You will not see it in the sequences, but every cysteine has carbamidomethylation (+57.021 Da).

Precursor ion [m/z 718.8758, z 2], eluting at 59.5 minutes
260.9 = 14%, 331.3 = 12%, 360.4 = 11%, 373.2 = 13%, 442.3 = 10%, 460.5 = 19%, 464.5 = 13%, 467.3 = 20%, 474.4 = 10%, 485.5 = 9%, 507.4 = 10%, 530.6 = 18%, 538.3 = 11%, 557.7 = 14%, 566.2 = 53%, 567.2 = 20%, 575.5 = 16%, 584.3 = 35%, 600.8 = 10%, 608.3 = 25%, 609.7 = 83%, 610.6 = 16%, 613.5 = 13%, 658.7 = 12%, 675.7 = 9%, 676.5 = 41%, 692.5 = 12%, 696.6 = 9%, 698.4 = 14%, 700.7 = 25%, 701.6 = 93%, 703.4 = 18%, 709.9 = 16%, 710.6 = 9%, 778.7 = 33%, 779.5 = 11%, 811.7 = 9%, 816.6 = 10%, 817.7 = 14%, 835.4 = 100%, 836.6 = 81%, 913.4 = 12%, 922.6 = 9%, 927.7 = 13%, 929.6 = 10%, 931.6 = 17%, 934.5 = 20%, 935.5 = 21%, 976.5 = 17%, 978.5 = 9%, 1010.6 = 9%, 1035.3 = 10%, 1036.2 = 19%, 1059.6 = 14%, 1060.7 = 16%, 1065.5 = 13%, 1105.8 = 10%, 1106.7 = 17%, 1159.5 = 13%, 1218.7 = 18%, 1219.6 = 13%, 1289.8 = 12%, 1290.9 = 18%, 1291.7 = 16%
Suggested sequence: ENSATVGGLTFVNK
Est. probability: 99%
Precursor error: +4.4 ppm; Bond coverage: 7 of 13; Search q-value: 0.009; Protein match: Phytase-like domain-containing protein (E0H31_32010, A0A8G2IVV1); Organism: Rhizobium leguminosarum; Observed mass: 1435.737 Da; Cleavage: one end was not made by the enzyme; Residues whose order the peaks leave open: E1-S3, A4-T5, G8-L9, V12-K14
Labelled peaks: 360.4 = y3 | 507.4 = y4 | 608.3 = y5 | 778.7 = y7 | 835.4 = y8 | 934.5 = y9 | 1106.7 = y11 | 331.3 = b3 | 703.4 = y6-H2O | 584.3 = b6-H2O | 698.4 = b8-H2O | 913.4 = b10-NH3 | 1059.6 = b11-H2O | 709.9 = prec-H2O^2 | 779.5 = y7 13C

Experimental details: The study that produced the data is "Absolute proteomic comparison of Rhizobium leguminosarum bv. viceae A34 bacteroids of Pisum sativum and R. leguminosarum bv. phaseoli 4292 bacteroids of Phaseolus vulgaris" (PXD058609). Experimental condition: material: root nodule bacteroids. Protein cleavage by trypsin. The instrument in this experiment was LTQ Orbitrap; ions were fragmented by CID. Fragment tolerance: 0.5 m/z.